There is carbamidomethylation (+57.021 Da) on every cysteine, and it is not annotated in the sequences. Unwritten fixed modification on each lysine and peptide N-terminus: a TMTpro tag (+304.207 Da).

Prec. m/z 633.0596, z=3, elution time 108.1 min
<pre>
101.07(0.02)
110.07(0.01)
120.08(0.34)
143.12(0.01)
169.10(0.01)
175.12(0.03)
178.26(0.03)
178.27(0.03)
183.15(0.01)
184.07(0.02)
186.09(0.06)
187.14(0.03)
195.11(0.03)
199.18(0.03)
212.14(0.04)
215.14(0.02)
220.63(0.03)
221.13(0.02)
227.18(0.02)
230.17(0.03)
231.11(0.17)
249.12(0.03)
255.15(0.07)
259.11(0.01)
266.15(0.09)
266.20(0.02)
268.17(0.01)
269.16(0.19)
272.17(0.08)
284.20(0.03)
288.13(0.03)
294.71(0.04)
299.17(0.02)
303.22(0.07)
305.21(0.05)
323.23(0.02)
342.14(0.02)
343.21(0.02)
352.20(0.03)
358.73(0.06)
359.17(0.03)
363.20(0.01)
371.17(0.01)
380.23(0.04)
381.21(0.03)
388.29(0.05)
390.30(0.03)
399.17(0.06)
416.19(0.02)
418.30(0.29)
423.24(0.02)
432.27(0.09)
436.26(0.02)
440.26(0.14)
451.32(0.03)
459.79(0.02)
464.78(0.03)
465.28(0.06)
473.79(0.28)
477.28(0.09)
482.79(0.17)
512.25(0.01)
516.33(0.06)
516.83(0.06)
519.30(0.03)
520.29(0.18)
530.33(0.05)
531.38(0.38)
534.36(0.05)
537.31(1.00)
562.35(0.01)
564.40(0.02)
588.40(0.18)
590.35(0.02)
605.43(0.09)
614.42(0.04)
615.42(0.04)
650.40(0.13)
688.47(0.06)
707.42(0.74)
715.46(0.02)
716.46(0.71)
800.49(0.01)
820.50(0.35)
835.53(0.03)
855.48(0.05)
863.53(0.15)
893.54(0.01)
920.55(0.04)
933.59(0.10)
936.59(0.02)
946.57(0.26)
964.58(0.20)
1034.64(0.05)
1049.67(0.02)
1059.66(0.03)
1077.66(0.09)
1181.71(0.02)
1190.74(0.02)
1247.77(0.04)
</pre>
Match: LLGQFTLIGIPPAPR, 99%
Mods: only the fixed ones
Monoisotopic mass: 1896.1521 Da
Error: +2.5 ppm
Bonds covered: 14 of 14
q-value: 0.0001
Protein: Stress-70 protein, mitochondrial (Hspa9, P38647)
Location: 499-513
Taxon: Mus musculus
Precursor neutral mass: 1896.157 Da
Order taken from the database: none
Fragment matches: 537.31 [y5], 707.42 [y7], 716.46 [b4], 531.38 [b2], 820.50 [y8], 120.08 [imm(F)], 418.30 [b1], 946.57 [b6-H2O], 964.58 [b6], 269.16 [y5++], 588.40 [b3], 520.29 [y5-NH3], 231.11 [int(FT-H2O)], 863.53 [b5], 440.26 [y4], 650.40 [y6], 933.59 [y9], 1077.66 [b7], 266.15 [int(PPA)], 272.17 [y2], 255.15 [y2-NH3], 186.09 [int(GQ)], 688.47 [a4], 305.21 [cleaved tag], 1034.64 [y10], 1247.77 [b9], 249.12 [int(FT)], 199.18 [int(LI-CO)], 175.12 [y1], 1059.66 [b7-H2O], 284.20 [int(LIG)], 187.14 [int(TL-CO)], 390.30 [a1], 195.11 [int(PP)], 835.53 [a5], 220.63 [y4++], 221.13 [int(FT-CO)], 1190.74 [b8], 101.07 [imm(Q)], 936.59 [a6], 215.14 [int(TL)], 227.18 [int(LI)], 1049.67 [a7], 343.21 [y3], 423.24 [y4-NH3], 1181.71 [y11], 299.17 [int(LGQ)], 169.10 [int(PA)], 363.20 [int(PPAP)], 268.17 [int(GIP)]

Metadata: This sample is of Mus musculus origin. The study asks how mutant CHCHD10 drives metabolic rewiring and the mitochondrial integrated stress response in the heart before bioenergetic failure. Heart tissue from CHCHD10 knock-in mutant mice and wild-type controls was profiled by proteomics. Recorded for this sample: material: heart. Digestion protease: trypsin. Spectra were acquired by HCD fragmentation; the instrument was Orbitrap Fusion Lumos.